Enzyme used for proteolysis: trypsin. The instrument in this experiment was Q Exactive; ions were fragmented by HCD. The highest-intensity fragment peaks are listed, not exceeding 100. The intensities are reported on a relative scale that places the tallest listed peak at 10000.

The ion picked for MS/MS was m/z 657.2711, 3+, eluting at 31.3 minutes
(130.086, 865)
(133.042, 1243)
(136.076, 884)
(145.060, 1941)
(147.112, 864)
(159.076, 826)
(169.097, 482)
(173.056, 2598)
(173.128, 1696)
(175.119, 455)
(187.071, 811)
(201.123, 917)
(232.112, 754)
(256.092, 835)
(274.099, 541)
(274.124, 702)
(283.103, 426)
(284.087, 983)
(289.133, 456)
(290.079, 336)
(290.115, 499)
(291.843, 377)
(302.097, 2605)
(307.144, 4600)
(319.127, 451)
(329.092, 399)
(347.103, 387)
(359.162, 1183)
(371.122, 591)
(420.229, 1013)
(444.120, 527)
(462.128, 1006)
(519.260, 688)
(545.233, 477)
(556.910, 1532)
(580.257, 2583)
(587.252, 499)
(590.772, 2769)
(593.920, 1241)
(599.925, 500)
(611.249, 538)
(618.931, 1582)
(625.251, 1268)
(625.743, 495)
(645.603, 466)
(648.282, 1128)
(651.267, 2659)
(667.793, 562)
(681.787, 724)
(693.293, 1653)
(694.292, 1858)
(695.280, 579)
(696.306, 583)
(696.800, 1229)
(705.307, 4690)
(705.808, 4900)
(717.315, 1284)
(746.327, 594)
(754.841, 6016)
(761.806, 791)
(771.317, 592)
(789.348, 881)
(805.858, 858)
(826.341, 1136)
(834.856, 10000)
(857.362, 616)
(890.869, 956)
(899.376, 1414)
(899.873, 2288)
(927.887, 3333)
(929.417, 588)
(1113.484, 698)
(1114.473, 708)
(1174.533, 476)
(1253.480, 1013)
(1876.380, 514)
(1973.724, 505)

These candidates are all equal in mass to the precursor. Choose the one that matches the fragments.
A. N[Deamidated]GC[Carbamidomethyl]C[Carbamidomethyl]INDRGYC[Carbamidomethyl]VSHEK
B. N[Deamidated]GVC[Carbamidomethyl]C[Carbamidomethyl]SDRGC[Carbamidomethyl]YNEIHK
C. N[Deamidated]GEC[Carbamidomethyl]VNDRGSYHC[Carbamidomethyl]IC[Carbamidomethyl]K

Candidate C, N[Deamidated]GEC[Carbamidomethyl]VNDRGSYHC[Carbamidomethyl]IC[Carbamidomethyl]K.

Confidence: 0.99
What each peak is:
* 130.09 = y1-NH3
* 133.04 = immonium C(cam)
* 136.08 = immonium Y
* 145.06 = a2
* 147.11 = y1
* 159.08 = internal-GE-CO
* 173.06 = b2
* 187.07 = internal-GE
* 274.12 = internal-C[Carbamidomethyl]I
* 284.09 = b3-H2O
* 289.13 = y2-H2O
* 290.08 = internal-EC[Carbamidomethyl]
* 290.12 = y2-NH3
* 302.10 = b3
* 307.14 = y2
* 329.09 = internal-GEC[Carbamidomethyl]-H2O
* 347.10 = internal-GEC[Carbamidomethyl]
* 359.16 = y5²⁺
* 420.23 = y3
* 444.12 = b4-H2O
* 462.13 = b4
* 556.91 = y13³⁺
* 580.26 = y4
* 590.77 = y9²⁺
* 618.93 = y15³⁺
* 648.28 = y10²⁺
* 651.27 = p-H2O³⁺
* 696.31 = y11-H2O²⁺
* 705.31 = y11²⁺
* 705.81 = y11²⁺ isotope
* 717.32 = y5
* 746.33 = y12-NH3²⁺
* 754.84 = y12²⁺
* 826.34 = y13-NH3²⁺
* 834.86 = y13²⁺
* 890.87 = y14-NH3²⁺
* 899.38 = y14²⁺
* 899.87 = y14²⁺ isotope
* 927.89 = y15²⁺
* 1253.48 = b11